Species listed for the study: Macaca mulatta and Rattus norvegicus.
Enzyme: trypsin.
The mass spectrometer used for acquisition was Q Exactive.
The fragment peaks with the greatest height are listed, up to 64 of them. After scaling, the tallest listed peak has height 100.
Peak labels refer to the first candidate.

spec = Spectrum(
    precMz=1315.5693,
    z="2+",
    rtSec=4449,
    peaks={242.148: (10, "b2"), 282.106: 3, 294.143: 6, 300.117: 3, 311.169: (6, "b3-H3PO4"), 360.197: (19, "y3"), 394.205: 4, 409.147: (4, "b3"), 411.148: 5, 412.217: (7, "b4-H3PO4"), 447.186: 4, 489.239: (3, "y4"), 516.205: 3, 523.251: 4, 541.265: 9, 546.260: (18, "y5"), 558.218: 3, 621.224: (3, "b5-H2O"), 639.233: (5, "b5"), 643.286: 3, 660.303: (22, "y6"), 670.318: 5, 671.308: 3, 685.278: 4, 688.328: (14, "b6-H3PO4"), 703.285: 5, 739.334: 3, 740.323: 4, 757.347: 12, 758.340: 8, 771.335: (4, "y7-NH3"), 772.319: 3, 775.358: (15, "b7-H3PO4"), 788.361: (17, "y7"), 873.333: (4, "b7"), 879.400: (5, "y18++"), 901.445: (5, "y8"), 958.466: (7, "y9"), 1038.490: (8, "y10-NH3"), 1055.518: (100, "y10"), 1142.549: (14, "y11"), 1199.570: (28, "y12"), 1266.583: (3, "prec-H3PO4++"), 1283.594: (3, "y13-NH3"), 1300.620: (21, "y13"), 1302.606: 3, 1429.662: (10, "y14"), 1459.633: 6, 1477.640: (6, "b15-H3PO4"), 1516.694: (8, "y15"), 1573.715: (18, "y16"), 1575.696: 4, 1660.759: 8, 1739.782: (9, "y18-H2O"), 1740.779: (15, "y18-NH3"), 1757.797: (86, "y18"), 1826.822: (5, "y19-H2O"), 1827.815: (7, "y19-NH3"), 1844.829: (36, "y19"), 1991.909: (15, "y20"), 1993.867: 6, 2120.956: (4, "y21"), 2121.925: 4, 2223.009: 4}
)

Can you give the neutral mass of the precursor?
First m/z − 1.00728, then × 2: 2629.124 Da.

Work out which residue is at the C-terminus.
Arginine (R).

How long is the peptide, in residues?
Peptide length = 25 residues.

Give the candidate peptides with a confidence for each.
LQS[Phospho]TEFSPSGSETGSPGLQNGEGQR, confident, 99%

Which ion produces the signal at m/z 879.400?
The peak at m/z 879.400 is y18++: the last 18 residues (PSGSETGSPGLQNGEGQR), charge 2+.